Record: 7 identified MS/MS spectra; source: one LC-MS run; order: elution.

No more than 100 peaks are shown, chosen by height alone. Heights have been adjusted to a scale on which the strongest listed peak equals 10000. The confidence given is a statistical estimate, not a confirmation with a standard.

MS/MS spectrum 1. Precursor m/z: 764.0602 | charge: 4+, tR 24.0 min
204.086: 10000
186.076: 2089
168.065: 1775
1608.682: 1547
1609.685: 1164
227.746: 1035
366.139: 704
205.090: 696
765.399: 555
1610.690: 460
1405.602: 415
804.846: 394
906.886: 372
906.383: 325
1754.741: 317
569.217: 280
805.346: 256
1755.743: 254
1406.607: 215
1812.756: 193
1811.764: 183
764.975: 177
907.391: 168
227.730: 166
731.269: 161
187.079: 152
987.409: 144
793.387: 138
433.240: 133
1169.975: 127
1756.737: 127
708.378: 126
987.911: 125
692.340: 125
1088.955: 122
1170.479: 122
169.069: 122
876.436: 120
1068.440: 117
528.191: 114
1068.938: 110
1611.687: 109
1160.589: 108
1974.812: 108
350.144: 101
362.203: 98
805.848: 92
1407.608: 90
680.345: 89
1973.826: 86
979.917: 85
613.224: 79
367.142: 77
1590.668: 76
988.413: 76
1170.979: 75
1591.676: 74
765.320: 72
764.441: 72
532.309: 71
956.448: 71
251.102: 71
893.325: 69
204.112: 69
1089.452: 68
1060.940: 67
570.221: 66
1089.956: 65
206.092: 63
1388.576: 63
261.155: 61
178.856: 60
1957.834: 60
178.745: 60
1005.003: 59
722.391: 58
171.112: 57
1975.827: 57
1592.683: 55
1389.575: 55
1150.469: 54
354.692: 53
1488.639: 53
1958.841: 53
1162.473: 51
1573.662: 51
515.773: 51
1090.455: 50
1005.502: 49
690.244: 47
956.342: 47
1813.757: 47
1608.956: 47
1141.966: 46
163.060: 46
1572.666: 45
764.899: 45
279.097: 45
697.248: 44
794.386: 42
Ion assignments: 433.240: y4 | 692.340: y6 | 793.387: y7 | 168.065: ox HexNAc-2H2O | 186.076: ox HexNAc-H2O | 204.086: ox HexNAc | 366.139: ox HexHexNAc | 528.191: ox Hex2HexNAc | 804.846: Y1^2 | 906.383: Y2^2 | 987.409: Y3^2 | 1068.440: Y4^2 | 1405.602: Y0 | 1608.682: Y1 | 1754.741: Y1+Fuc | 1811.764: Y2 | 171.112: int VA | 169.069: ox HexNAc-2H2O+i | 187.079: ox HexNAc-H2O+i | 205.090: ox HexNAc+i | 206.092: ox HexNAc+2i | 367.142: ox HexHexNAc+i | 794.386: y7+i | 805.346: Y1^2+i | 805.848: Y1^2+2i | 906.886: Y2^2+i | 907.391: Y2^2+2i | 987.911: Y3^2+i | 988.413: Y3^2+2i | 1068.938: Y4^2+i | 1406.607: Y0+i | 1407.608: Y0+2i | 1609.685: Y1+i | 1610.690: Y1+2i | 1611.687: Y1+3i | 1755.743: Y1+Fuc+i | 1756.737: Y1+Fuc+2i | 1812.756: Y2+i | 1813.757: Y2+2i
Call: DYGN[Glycan:HexNAc5Hex3Fuc1]YTC[Carbamidomethyl]VATNK
Posterior probability: 0.90
Chemical formula: C123H193N21O66S | Calculated monoisotopic mass: 3052.2112 Da

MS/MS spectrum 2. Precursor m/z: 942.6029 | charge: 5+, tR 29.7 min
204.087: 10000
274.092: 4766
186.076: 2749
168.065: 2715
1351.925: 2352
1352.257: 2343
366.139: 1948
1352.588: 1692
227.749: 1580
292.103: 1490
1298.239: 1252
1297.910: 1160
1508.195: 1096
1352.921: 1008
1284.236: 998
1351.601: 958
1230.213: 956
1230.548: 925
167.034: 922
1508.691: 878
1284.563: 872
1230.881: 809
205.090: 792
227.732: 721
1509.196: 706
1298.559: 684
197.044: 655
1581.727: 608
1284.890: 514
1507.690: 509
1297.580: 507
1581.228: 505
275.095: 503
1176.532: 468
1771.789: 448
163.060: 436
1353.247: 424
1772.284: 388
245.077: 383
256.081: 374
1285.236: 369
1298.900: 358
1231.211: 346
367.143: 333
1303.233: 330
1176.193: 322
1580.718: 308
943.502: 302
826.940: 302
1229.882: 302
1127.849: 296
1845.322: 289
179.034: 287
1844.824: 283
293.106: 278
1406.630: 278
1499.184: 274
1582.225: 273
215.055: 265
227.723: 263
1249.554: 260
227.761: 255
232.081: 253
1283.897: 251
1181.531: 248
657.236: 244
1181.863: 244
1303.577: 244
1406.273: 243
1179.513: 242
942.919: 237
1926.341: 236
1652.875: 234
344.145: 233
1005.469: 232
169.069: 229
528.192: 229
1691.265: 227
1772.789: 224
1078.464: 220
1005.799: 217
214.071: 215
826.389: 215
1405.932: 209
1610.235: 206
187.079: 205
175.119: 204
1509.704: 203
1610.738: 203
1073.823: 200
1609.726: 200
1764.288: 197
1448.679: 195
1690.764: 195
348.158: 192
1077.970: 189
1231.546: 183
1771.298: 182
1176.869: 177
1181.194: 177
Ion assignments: 175.119: y1 | 245.077: b2 | 344.145: b3 | 168.065: ox HexNAc-2H2O | 186.076: ox HexNAc-H2O | 204.087: ox HexNAc | 274.092: ox NeuAc-H2O | 292.103: ox NeuAc | 366.139: ox HexHexNAc | 528.192: ox Hex2HexNAc | 657.236: ox HexHexNAcNeuAc | 1005.469: Y1^3 | 1181.194: Y4^3 | 1507.690: Y1^2 | 1580.718: Y1+Fuc^2 | 1771.298: Y4^2 | 169.069: ox HexNAc-2H2O+i | 187.079: ox HexNAc-H2O+i | 205.090: ox HexNAc+i | 275.095: ox NeuAc-H2O+i | 293.106: ox NeuAc+i | 367.143: ox HexHexNAc+i | 1005.799: Y1^3+i | 1181.531: Y4^3+i | 1181.863: Y4^3+2i | 1508.195: Y1^2+i | 1508.691: Y1^2+2i | 1509.196: Y1^2+3i | 1581.228: Y1+Fuc^2+i | 1581.727: Y1+Fuc^2+2i | 1582.225: Y1+Fuc^2+3i | 1771.789: Y4^2+i | 1772.284: Y4^2+2i | 1772.789: Y4^2+3i
Call: EDVVFTC[Carbamidomethyl]QVEHDSQPAITEN[Glycan:HexNAc4Hex4Fuc1NeuAc1]HTVR
Posterior probability: 0.90
Chemical formula: C191H302N40O95S | Calculated monoisotopic mass: 4707.9751 Da

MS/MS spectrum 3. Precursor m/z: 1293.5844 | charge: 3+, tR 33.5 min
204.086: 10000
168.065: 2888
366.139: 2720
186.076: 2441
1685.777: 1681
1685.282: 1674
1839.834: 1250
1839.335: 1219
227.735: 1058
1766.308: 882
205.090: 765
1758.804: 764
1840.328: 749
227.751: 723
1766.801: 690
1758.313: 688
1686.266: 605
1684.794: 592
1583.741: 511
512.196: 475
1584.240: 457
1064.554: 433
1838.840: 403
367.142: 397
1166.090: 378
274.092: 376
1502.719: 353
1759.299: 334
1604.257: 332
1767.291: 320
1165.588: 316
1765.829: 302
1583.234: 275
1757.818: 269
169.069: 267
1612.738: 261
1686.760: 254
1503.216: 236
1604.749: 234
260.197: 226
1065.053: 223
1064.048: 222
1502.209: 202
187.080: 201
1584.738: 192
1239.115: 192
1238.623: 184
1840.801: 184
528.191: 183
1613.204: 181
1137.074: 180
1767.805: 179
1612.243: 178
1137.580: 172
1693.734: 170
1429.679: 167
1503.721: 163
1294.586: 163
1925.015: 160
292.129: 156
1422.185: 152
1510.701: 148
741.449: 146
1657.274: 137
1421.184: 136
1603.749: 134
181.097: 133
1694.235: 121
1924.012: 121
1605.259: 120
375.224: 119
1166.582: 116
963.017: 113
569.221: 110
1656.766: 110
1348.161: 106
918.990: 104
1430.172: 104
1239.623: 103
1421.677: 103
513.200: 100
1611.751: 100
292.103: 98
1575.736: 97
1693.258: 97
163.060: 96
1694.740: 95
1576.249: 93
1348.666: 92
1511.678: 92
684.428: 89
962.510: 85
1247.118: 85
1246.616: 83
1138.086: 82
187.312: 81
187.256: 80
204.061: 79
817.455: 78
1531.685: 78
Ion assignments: 260.197: y2 | 375.224: y3 | 741.449: y7 | 292.129: b2 | 168.065: ox HexNAc-2H2O | 186.076: ox HexNAc-H2O | 204.086: ox HexNAc | 274.092: ox NeuAc-H2O | 366.139: ox HexHexNAc | 528.191: ox Hex2HexNAc | 1064.048: Y1^2 | 1165.588: Y2^2 | 1924.012: Y0 | 169.069: ox HexNAc-2H2O+i | 187.080: ox HexNAc-H2O+i | 205.090: ox HexNAc+i | 367.142: ox HexHexNAc+i | 1064.554: Y1^2+i | 1065.053: Y1^2+2i | 1166.090: Y2^2+i | 1166.582: Y2^2+2i | 1925.015: Y0+i
Call: YQPINSTHELGPLVDLK carrying about 1955 Da of N-glycan of unsettled composition
Posterior probability: 0.90

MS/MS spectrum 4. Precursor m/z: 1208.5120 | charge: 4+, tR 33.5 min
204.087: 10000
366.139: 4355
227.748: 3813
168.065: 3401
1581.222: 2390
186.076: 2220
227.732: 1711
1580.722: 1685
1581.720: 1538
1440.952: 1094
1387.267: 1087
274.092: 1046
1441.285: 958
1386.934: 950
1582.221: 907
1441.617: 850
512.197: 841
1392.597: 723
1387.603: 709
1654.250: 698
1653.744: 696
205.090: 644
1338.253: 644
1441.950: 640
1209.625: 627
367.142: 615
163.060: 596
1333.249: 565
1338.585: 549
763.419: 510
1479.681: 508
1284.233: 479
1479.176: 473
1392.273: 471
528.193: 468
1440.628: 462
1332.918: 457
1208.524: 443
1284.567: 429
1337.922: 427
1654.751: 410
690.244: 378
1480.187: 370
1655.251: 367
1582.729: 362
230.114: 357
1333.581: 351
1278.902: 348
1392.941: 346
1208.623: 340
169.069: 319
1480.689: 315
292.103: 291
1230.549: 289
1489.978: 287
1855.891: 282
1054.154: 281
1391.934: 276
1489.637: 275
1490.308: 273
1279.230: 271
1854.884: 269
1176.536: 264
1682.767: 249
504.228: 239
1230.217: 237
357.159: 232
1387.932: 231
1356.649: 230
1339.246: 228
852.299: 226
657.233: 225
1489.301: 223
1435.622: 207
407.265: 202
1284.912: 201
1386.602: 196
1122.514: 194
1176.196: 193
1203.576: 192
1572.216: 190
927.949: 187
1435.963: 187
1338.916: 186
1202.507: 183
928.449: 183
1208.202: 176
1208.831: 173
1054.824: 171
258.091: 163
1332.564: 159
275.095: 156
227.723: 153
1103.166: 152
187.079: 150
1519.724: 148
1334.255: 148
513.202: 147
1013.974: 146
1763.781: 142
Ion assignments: 407.265: y3 | 763.419: y6 | 1519.724: y13 | 1854.884: y16 | 927.949: y16^2 | 1013.974: y18^2 | 230.114: b2 | 168.065: ox HexNAc-2H2O | 186.076: ox HexNAc-H2O | 204.087: ox HexNAc | 366.139: ox HexHexNAc | 512.197: ox HexHexNAcFuc | 528.193: ox Hex2HexNAc | 1054.154: Y1^3 | 1479.176: Y0^2 | 1580.722: Y1^2 | 1653.744: Y1+Fuc^2 | 258.091: int PC[Carbamidomethyl] | 357.159: int PC[Carbamidomethyl]V | 504.228: int PC[Carbamidomethyl]VF | 169.069: ox HexNAc-2H2O+i | 187.079: ox HexNAc-H2O+i | 205.090: ox HexNAc+i | 367.142: ox HexHexNAc+i | 513.202: ox HexHexNAcFuc+i | 928.449: y16^2+i | 1479.681: Y0^2+i | 1480.187: Y0^2+2i | 1480.689: Y0^2+3i | 1581.222: Y1^2+i | 1581.720: Y1^2+2i | 1582.221: Y1^2+3i | 1654.250: Y1+Fuc^2+i | 1654.751: Y1+Fuc^2+2i | 1655.251: Y1+Fuc^2+3i | 1855.891: y16+i
Call: TQLGNC[Carbamidomethyl]SGIGDPTHYGYSTGQPC[Carbamidomethyl]VFIK plus an N-glycan near 1874 Da; its composition is open
Posterior probability: 0.90

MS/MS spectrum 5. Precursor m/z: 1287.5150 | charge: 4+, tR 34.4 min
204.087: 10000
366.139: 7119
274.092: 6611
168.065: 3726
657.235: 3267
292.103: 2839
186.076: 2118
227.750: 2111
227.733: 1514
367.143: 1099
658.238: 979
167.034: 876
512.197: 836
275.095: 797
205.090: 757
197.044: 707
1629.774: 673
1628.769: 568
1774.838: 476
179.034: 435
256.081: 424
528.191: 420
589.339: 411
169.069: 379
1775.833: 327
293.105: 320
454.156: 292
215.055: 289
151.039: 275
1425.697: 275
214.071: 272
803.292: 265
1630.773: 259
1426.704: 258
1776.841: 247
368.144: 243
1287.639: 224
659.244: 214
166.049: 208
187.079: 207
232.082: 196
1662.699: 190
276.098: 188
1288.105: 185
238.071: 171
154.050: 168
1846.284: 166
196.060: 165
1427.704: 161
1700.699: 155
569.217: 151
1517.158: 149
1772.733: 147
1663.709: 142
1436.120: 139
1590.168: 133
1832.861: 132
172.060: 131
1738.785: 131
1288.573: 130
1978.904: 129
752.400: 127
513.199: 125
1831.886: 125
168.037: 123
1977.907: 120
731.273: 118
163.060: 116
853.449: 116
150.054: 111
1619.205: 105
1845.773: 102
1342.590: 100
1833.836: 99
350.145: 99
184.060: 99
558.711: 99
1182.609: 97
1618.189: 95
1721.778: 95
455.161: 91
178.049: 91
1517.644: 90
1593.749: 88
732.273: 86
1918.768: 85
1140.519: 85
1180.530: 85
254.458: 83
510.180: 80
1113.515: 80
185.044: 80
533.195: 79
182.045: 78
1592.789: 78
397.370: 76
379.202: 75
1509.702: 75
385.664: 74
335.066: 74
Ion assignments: 589.339: y5 | 752.400: y6 | 853.449: y7 | 168.065: ox HexNAc-2H2O | 186.076: ox HexNAc-H2O | 204.087: ox HexNAc | 274.092: ox NeuAc-H2O | 292.103: ox NeuAc | 366.139: ox HexHexNAc | 512.197: ox HexHexNAcFuc | 528.191: ox Hex2HexNAc | 657.235: ox HexHexNAcNeuAc | 1425.697: Y0 | 1628.769: Y1 | 1774.838: Y1+Fuc | 1831.886: Y2 | 1977.907: Y2+Fuc | 169.069: ox HexNAc-2H2O+i | 187.079: ox HexNAc-H2O+i | 205.090: ox HexNAc+i | 275.095: ox NeuAc-H2O+i | 276.098: ox NeuAc-H2O+2i | 293.105: ox NeuAc+i | 367.143: ox HexHexNAc+i | 368.144: ox HexHexNAc+2i | 513.199: ox HexHexNAcFuc+i | 658.238: ox HexHexNAcNeuAc+i | 659.244: ox HexHexNAcNeuAc+2i | 1426.704: Y0+i | 1427.704: Y0+2i | 1629.774: Y1+i | 1630.773: Y1+2i | 1775.833: Y1+Fuc+i | 1776.841: Y1+Fuc+2i | 1978.904: Y2+Fuc+i
Call: NESLETYPLTMK plus an N-glycan near 3721 Da; its composition is open
Posterior probability: 0.90

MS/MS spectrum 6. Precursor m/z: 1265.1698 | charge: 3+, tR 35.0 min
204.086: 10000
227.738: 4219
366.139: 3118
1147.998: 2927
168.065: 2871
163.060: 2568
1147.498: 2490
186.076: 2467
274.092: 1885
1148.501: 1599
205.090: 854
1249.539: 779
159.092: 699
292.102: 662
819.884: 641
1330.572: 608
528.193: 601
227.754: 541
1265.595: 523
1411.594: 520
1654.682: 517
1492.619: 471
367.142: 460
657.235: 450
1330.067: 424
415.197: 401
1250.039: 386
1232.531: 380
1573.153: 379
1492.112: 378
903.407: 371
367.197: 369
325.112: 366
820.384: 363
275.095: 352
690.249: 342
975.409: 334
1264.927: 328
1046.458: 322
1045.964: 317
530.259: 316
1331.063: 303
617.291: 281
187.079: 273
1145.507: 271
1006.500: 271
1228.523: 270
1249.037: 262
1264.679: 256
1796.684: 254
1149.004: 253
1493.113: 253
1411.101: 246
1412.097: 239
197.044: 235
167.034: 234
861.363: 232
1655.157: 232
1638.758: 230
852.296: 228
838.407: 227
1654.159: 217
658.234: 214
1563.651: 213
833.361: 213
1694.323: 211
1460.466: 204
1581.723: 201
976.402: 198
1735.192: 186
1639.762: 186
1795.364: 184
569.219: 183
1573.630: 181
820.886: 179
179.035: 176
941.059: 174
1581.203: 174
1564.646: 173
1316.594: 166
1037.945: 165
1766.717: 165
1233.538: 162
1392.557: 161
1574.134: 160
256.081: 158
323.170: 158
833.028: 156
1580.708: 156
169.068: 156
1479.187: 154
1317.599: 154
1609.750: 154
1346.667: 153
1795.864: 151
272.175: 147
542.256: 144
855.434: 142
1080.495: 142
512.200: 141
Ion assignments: 367.197: y3 | 530.259: y4 | 617.291: y5 | 861.363: y7 | 975.409: y8 | 1145.507: y10 | 1232.531: y11 | 1392.557: y12 | 1563.651: y14 | 415.197: b3 | 168.065: ox HexNAc-2H2O | 186.076: ox HexNAc-H2O | 204.086: ox HexNAc | 366.139: ox HexHexNAc | 528.193: ox Hex2HexNAc | 833.028: Y2^3 | 941.059: Y4^3 | 1045.964: Y0^2 | 1147.498: Y1^2 | 1249.037: Y2^2 | 1330.067: Y3^2 | 1411.101: Y4^2 | 1492.112: Y5^2 | 159.092: imm W | 169.068: ox HexNAc-2H2O+i | 187.079: ox HexNAc-H2O+i | 205.090: ox HexNAc+i | 367.142: ox HexHexNAc+i | 833.361: Y2^3+i | 1046.458: Y0^2+i | 1147.998: Y1^2+i | 1148.501: Y1^2+2i | 1149.004: Y1^2+3i | 1233.538: y11+i | 1330.572: Y3^2+i | 1331.063: Y3^2+2i | 1411.594: Y4^2+i | 1412.097: Y4^2+2i | 1492.619: Y5^2+i | 1493.113: Y5^2+2i | 1564.646: y14+i
Call: LDWLGNC[Carbamidomethyl]SGLNDESYGYK plus an N-glycan near 1703 Da; its composition is open
Posterior probability: 0.90

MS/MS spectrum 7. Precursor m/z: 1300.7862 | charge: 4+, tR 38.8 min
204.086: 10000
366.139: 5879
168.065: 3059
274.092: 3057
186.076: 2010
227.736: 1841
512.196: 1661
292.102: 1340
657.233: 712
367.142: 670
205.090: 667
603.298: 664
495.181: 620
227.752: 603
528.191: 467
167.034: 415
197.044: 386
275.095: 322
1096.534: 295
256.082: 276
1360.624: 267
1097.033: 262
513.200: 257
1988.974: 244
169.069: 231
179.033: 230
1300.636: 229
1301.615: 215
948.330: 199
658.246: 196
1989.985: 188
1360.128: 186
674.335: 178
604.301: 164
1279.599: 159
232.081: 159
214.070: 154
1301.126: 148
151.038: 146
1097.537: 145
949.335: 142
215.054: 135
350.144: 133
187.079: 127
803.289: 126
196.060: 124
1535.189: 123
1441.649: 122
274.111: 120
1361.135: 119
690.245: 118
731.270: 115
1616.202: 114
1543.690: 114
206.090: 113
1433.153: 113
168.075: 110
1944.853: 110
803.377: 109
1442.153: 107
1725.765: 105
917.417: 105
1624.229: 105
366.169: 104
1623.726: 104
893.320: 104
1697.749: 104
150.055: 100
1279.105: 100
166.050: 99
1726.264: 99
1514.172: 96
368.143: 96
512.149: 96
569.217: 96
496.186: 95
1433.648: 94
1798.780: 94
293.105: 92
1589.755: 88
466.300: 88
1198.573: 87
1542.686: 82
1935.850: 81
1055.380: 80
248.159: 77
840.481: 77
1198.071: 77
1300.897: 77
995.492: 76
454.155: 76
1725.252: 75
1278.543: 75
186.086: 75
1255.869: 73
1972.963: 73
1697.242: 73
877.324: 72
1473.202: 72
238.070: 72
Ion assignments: 603.298: y5 | 674.335: y6 | 803.377: y7 | 917.417: y8 | 168.065: ox HexNAc-2H2O | 186.076: ox HexNAc-H2O | 204.086: ox HexNAc | 274.092: ox NeuAc-H2O | 292.102: ox NeuAc | 366.139: ox HexHexNAc | 512.196: ox HexHexNAcFuc | 528.191: ox Hex2HexNAc | 657.233: ox HexHexNAcNeuAc | 1096.534: Y1^2 | 1279.105: Y3^2 | 1360.128: Y4^2 | 1988.974: Y0 | 169.069: ox HexNAc-2H2O+i | 187.079: ox HexNAc-H2O+i | 205.090: ox HexNAc+i | 275.095: ox NeuAc-H2O+i | 293.105: ox NeuAc+i | 367.142: ox HexHexNAc+i | 368.143: ox HexHexNAc+2i | 513.200: ox HexHexNAcFuc+i | 604.301: y5+i | 1097.033: Y1^2+i | 1097.537: Y1^2+2i | 1279.599: Y3^2+i | 1360.624: Y4^2+i | 1361.135: Y4^2+2i | 1989.985: Y0+i
Call: AVISLLN[Glycan:HexNAc6Hex6Fuc1NeuAc3]ETMNEAPEETK selected as M+1
Posterior probability: 0.90
Chemical formula: C207H340N30O120S | Calculated monoisotopic mass: 5198.1146 Da

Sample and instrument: Proteins were digested with trypsin. The technique used to fragment the peptides was HCD.